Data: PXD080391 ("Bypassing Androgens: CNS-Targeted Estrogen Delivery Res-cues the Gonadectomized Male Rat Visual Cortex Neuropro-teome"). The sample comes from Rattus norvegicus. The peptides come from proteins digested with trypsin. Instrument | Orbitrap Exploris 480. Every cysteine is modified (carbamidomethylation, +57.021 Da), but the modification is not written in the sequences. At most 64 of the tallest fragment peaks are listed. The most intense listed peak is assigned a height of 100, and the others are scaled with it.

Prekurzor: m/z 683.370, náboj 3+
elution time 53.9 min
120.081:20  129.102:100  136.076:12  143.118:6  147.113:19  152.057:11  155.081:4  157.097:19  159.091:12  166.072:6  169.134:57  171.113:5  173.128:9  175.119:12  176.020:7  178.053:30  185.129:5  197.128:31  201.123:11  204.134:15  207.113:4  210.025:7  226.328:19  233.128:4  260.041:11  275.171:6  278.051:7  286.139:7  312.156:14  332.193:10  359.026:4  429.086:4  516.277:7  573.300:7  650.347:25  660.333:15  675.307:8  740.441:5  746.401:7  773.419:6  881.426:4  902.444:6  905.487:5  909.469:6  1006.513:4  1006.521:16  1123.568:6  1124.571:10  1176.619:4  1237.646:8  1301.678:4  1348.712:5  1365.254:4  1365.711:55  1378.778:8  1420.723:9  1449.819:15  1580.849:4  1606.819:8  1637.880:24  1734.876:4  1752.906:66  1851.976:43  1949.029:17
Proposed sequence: VPVDGMAGPRPVVLSGPSGAGK (firm)
Calculated monoisotopic mass: 2047.0884 Da
Intensity explained: 55%
Bond coverage: 16 of 21
Source protein: Guanylate kinase (Guk1, A6HEY0)
Location: 17-38
Observed mass: 2047.088 Da
Peak identities: 129.10 y1-H2O; 1752.91 y19; 169.13 a2; 1851.98 y20; 197.13 b2; 650.35 y21 3+; 1637.88 y18; 147.11 y1; 1949.03 y21; 660.33 y8; 204.13 y2; 1449.82 y16; 312.16 int PVD; 332.19 y4; 1378.78 y15; 573.30 y7; 516.28 y6; 275.17 y3; 773.42 y9; 1176.62 b12; 1580.85 y17